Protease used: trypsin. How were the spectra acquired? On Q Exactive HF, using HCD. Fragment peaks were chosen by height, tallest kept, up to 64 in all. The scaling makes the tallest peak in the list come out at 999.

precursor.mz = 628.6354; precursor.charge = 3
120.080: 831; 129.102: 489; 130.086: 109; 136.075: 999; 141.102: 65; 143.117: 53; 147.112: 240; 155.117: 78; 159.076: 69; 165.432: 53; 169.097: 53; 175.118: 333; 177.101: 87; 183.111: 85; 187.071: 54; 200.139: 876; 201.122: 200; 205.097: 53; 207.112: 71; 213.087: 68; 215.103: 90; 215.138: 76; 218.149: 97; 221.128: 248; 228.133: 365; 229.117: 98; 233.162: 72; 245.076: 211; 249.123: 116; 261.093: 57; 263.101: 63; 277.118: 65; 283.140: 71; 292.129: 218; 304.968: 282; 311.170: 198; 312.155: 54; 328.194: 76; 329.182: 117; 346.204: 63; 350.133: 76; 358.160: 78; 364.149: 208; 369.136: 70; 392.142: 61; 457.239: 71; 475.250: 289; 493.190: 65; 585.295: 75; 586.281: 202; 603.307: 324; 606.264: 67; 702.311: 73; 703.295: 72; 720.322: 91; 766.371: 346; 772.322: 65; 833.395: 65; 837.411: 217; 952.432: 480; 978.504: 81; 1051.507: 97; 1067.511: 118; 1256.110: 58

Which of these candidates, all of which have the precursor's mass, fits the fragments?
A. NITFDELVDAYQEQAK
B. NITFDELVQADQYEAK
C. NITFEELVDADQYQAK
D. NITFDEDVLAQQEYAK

A fits best.

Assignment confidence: secure
What each peak is: 147.112 = y1 +K; 218.149 = y2 +A; 346.204 = y3 +Q; 475.250 = y4 +E; 603.307 = y5 +Q; 766.371 = y6 +Y; 837.411 = y7 +A; 952.432 = y8 +D; 1051.507 = y9 +V; 228.133 = b2 +NI; 329.182 = b3 +T; 720.322 = b6 +FDE; 833.395 = b7 +L; 129.102 = y1-H2O; 130.086 = y1-NH3; 201.122 = y2-NH3; 328.194 = y3-H2O; 457.239 = y4-H2O; 585.295 = y5-H2O; 586.281 = y5-NH3; 311.170 = b3-H2O; 312.155 = b3-NH3; 702.311 = b6-H2O; 703.295 = b6-NH3; 200.139 = a2; 159.076 = internal-DA-CO; 187.071 = internal-DA; 215.103 = internal-VD; 215.138 = internal-IT; 221.128 = internal-TF-CO; 245.076 = internal-DE; 249.123 = internal-TF; 263.101 = internal-FD; 292.129 = internal-YQ; 350.133 = internal-DAY; 358.160 = internal-DEL; 364.149 = internal-TFD; 392.142 = internal-FDE; 493.190 = internal-TFDE; 120.080 = imm F; 136.075 = imm Y